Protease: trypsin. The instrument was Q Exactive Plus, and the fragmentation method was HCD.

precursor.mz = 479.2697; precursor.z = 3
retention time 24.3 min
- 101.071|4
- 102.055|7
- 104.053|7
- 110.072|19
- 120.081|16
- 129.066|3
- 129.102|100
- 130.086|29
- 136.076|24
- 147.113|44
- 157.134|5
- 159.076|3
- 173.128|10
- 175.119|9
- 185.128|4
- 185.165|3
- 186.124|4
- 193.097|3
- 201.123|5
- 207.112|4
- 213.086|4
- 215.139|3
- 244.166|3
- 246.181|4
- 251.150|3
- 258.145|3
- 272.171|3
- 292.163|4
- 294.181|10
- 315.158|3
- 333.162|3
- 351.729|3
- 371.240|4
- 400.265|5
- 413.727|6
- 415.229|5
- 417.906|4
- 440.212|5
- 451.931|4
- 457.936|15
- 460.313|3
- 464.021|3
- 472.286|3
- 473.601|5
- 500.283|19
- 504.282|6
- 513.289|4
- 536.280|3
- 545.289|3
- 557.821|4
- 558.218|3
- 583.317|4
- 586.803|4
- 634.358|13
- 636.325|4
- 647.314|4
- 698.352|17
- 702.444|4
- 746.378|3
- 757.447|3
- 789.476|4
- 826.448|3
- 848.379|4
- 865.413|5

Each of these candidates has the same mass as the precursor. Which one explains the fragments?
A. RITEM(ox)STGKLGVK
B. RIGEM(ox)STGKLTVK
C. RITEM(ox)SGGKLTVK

The answer is RITEM(ox)SGGKLTVK, option C. Counting the matched b and y ions gives 9 for A, 5 for B and 11 for C.

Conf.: 0.99
Peak annotations: 129.102 [y1-18]; 147.113 [y1]; 130.086 [y1-17]; 500.283 [b4]; 457.936 [precursor-64^3+]; 104.053 [Imm-M]; 102.055 [Imm-E]; 583.317 [b5-64]; 371.240 [b3]; 789.476 [y8]; 702.444 [y7]; 246.181 [y2]; 647.314 [b5]; 586.803 [b11-18^2+]; 186.124 [b3^2+]; 315.158 [b5-18^2+]; 460.313 [y4]; 472.286 [a4]; 536.280 [b10-18^2+]; 545.289 [b10^2+]; 351.729 [y7^2+]